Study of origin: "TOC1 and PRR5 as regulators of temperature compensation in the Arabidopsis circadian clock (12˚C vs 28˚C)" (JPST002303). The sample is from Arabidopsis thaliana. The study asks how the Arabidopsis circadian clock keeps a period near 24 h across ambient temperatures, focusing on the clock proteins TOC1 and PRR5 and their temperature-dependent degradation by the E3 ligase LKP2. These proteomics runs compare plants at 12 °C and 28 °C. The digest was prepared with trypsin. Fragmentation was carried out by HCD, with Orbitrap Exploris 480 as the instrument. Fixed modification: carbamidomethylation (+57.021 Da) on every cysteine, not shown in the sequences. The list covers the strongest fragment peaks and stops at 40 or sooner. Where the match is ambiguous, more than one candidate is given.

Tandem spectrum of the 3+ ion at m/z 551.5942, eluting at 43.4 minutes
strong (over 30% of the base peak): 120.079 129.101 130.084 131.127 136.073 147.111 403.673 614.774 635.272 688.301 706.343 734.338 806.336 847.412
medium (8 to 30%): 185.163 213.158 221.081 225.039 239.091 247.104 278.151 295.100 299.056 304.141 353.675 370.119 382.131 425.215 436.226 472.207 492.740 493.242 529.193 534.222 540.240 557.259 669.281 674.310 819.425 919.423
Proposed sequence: AERDYVIHEDFMK [secure]
Modified residues: none | Formula: C73H109N19O23S | Precursor error: -3.4 ppm | Explained intensity: 79% | Backbone bonds with an ion: 9 of 12 | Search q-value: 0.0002 | Order taken from the database: A1-D4
Fragment matches: 147.111 is y1; 278.151 is y2; 425.215 is y3; 540.240 is y4; 669.281 is y5; 806.336 is y6; 403.673 is y6++; 919.423 is y7; 472.207 is b4; 635.272 is b5; 734.338 is b6; 847.412 is b7; 492.740 is b8++; 557.259 is b9++; 614.774 is b10++; 688.301 is b11++; 129.101 is y1-H2O; 130.084 is y1-NH3; 706.343 is a6; 819.425 is a7; 185.163 is VI-CO internal; 213.158 is VI internal; 382.131 is HED internal; 529.193 is HEDF internal; 120.079 is Imm-F; 136.073 is Imm-Y; 493.242 is b8++ isotope